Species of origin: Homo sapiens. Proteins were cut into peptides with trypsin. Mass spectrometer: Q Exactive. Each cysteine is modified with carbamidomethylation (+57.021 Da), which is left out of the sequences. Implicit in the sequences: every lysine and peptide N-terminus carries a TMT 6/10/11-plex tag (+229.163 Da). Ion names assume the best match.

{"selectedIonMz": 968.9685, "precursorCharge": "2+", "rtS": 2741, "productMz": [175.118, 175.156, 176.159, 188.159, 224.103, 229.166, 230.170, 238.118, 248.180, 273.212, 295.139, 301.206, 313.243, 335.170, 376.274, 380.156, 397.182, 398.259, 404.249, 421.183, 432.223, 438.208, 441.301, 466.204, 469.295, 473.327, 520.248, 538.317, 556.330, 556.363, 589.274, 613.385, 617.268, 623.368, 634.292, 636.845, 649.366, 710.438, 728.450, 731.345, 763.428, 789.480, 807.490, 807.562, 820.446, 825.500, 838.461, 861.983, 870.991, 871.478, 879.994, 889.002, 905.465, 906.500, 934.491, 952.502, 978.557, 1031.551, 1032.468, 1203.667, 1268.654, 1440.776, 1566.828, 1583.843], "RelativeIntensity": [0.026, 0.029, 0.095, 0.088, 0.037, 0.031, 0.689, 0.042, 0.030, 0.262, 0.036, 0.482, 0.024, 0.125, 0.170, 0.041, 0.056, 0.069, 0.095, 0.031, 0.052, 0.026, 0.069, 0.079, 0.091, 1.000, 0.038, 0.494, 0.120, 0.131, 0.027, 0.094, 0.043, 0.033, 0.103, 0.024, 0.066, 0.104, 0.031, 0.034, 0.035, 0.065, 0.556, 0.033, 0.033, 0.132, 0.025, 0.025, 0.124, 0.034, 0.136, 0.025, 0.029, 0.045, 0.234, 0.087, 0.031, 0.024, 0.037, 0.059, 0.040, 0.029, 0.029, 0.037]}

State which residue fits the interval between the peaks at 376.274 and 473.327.
That is a gap of 97.053, so it matches proline (P) (residue mass 97.053).

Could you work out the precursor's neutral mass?
By the relation M = (m/z − 1.00728) × 2, M is 1935.922 Da.

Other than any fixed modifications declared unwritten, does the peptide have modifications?
Yes, the peptide is modified: phosphorylation on S4 and phosphorylation on T13.

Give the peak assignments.
376.274,y1 +K
473.327,y2 +P
905.465,y6
301.206,b1 +A
398.259,b2 +P
469.295,b3 +A
1032.468,b9
556.363,y3-H3PO4
613.385,y4-H3PO4
710.438,y5-H3PO4
807.490,y6-H3PO4
978.557,y8-H3PO4
1203.667,y11-H3PO4
538.317,b4-H3PO4
763.428,b7-H3PO4
820.446,b8-H3PO4
934.491,b9-H3PO4
1031.551,b10-H3PO4
273.212,a1
441.301,a3
397.182,internal PGAGN
230.170,intact tag

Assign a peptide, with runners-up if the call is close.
{"APAS[+79.9663]PGAGNPPGT[+79.9663]PK": "secure, 99%"}

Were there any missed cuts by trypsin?
No.